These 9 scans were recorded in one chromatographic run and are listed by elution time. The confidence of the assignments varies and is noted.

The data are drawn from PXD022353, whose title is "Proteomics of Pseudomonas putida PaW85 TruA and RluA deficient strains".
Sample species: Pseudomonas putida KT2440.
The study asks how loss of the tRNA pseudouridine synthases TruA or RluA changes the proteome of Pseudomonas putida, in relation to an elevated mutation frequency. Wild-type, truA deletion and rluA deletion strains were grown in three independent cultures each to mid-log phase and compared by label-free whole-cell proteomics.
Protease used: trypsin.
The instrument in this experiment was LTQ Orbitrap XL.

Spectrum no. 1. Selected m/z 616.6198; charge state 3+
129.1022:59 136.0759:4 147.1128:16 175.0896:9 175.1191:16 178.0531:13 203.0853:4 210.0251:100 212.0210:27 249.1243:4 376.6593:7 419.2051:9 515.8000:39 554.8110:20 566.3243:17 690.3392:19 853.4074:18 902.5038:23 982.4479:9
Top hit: FESHHNIEYSDEALR isolated at M+1 (90%)
Peak annotations: Imm-Y (136.0759) | y1 (175.1191) | a2 (249.1243) | b6 2+ (376.6593) | y6 (690.3392) | y7 (853.4074) | y8 (982.4479)

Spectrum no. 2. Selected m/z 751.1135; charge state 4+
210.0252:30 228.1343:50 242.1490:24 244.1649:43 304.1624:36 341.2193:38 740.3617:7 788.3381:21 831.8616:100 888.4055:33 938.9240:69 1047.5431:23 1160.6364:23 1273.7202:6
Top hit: STKYPYIATVTISAEDRGGDTEASENPK isolated at M+1 (60%)
Peak annotations: y2 (244.1649) | b6 (740.3617) | y15 2+ (788.3381) | y16 2+ (831.8616) | y17 2+ (888.4055) | y18 2+ (938.9240)

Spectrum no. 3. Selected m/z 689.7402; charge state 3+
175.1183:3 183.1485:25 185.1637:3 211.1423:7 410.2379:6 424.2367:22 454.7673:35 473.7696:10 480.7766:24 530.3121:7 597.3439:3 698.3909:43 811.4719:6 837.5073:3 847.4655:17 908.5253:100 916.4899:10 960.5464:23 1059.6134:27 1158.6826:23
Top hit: LPELSHGILVVPITTALHR isolated at M+1 (99%)
Peak annotations: y1 (175.1183) | a2 (183.1485) | b2 (211.1423) | b8 2+ (424.2367) | y8 2+ (454.7673) | b9 2+ (480.7766) | b10 2+ (530.3121) | y5 (597.3439) | y6 (698.3909) | y7 (811.4719) | b8 (847.4655) | y8 (908.5253) | b9 (960.5464) | b10 (1059.6134) | b11 (1158.6826)

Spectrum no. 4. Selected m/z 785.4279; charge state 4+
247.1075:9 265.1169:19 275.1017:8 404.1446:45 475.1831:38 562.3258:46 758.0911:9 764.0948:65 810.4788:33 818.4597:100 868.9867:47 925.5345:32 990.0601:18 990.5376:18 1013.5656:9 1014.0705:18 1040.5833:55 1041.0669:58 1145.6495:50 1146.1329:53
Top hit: EYEALAGLPLTELTPAEIWTKPKPALER isolated at M+2 (90%)
Peak annotations: a2 (265.1169) | b2-H2O (275.1017) | b3-H2O (404.1446) | b4-H2O (475.1831) | y20 3+ (764.0948) | y7 (810.4788) | y14 2+ (818.4597) | y15 2+ (868.9867) | y16 2+ (925.5345) | y17 2+ (990.0601) | y18 2+ (1040.5833) | y20 2+ (1145.6495)

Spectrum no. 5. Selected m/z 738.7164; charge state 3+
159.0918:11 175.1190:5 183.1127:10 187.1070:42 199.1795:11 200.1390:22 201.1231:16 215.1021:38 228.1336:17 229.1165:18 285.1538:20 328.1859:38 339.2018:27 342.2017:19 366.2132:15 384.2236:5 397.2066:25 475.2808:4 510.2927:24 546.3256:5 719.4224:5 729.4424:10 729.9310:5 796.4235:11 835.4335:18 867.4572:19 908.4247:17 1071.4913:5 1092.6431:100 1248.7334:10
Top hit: DVLLSTPFELTEASYASQIK isolated at M+2 (90%)
Peak annotations: a2 (187.1070) | b2 (215.1021) | b3 (328.1859) | y4 (475.2808) | b5-H2O (510.2927) | y5 (546.3256) | y7 (796.4235) | y8 (867.4572)

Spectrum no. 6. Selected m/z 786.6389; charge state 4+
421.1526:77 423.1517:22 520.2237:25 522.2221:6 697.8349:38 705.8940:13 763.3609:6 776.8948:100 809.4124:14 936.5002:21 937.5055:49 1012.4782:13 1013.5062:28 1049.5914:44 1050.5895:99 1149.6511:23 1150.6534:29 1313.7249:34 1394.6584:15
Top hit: SLATGKDLDVFLGNWMPTMENDIKQYR isolated at M+1 (60%)
Peak annotations: y11 2+ (697.8349) | y12 2+ (763.3609) | b15 2+ (809.4124) | y7 (936.5002) | y7 iso1 (937.5055) | y11 (1394.6584)

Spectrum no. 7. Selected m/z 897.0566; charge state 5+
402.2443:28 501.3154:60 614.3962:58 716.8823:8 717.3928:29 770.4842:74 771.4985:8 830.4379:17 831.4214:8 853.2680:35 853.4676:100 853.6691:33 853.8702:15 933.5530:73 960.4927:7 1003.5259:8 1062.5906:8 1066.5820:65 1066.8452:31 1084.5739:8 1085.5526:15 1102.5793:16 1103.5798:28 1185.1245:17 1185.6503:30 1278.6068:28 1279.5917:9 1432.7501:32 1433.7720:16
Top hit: TVAGTLLNKPGGYISNDRFPPGLWMDNMPSWEYGVLVQVR isolated at M+3 (55%)
Peak annotations: y3 (402.2443) | y4 (501.3154) | y5 (614.3962) | y12 2+ (716.8823) | y7 (770.4842) | y8 (933.5530) | y9 (1062.5906) | b23 2+ (1185.1245) | y12 (1432.7501)

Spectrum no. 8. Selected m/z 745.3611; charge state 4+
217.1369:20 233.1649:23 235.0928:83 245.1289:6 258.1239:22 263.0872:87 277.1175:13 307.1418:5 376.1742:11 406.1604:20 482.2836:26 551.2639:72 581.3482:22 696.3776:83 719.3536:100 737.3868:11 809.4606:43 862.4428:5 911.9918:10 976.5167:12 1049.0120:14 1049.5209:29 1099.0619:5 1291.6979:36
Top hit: MMIFEEVWGYHFDPGTNLIDVHIGR isolated at M+2 (90%)
Peak annotations: int(MI-CO) (217.1369) | a2 (235.0928) | int(MI) (245.1289) | b2 (263.0872) | int(FE) (277.1175) | b3 (376.1742) | int(FEE) (406.1604) | y4 (482.2836) | y5 (581.3482) | y6 (696.3776) | y7 (809.4606) | y18 2+ (1049.0120) | y18 2+ iso1 (1049.5209) | y12 (1291.6979)

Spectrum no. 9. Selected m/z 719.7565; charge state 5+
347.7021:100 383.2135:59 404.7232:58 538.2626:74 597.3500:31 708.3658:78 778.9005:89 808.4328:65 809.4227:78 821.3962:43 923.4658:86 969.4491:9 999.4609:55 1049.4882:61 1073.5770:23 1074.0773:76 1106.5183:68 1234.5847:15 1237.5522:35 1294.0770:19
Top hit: AQITFDILMREGFETEHYIDIFDGGPTLHAR isolated at M+2 (45%) / AQITFDILM[Oxidation]RDGFETEHYIDIFDGGPTLHAR (10%)
Peak annotations (best match): y6 2+ (347.7021) | y3 (383.2135) | y8 2+ (404.7232) | y5 (597.3500) | y14-H2O 2+ (778.9005) | y8 (808.4328) | y9 (923.4658)